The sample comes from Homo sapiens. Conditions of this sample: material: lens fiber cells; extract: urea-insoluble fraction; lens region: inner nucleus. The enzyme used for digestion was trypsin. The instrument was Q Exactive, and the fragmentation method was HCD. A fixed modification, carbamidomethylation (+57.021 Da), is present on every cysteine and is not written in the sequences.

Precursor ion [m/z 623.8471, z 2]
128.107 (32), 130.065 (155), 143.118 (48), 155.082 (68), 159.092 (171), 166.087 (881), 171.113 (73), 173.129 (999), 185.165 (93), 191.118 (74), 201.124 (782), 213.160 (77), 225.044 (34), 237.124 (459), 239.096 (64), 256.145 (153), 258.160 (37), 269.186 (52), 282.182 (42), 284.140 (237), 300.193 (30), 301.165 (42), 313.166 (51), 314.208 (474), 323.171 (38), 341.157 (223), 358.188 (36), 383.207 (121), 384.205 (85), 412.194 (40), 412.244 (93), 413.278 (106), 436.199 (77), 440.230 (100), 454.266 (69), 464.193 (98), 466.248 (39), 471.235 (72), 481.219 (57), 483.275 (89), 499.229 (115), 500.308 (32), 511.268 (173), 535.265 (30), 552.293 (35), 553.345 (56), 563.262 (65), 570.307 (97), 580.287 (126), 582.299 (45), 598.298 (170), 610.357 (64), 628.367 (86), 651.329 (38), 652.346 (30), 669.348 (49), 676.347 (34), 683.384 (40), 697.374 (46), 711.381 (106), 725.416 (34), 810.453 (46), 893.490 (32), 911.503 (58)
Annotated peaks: 166.09 -> y1 | 237.12 -> y2 | 676.35 -> y6 | 201.12 -> b2 | 314.21 -> b3 | 413.28 -> b4 | 500.31 -> b5 | 628.37 -> b7 | 725.42 -> b8 | 911.50 -> b9 | 610.36 -> b7-H2O | 893.49 -> b9-H2O | 173.13 -> a2 | 143.12 -> VA-CO internal | 155.08 -> GP internal | 171.11 -> VA internal | 185.17 -> IV-CO internal | 213.16 -> IV internal | 256.15 -> PW-CO internal | 282.18 -> IVS-H2O internal | 284.14 -> PW internal | 300.19 -> IVS internal | 383.21 -> PWV internal | 440.23 -> GPWV internal | 159.09 -> imm. W
Leading candidate: SIIVSAGPWVAF
Match probability: 0.99
Calculated mass: 1245.6758 Da
Precursor mass error: +3.1 ppm
Intensity explained: 65%
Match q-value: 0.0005
From protein: Beta-crystallin B1 (CRYBB1, P53674)
Species: Homo sapiens
Measured neutral mass: 1245.680 Da
Stretches of unproven order: S1-I2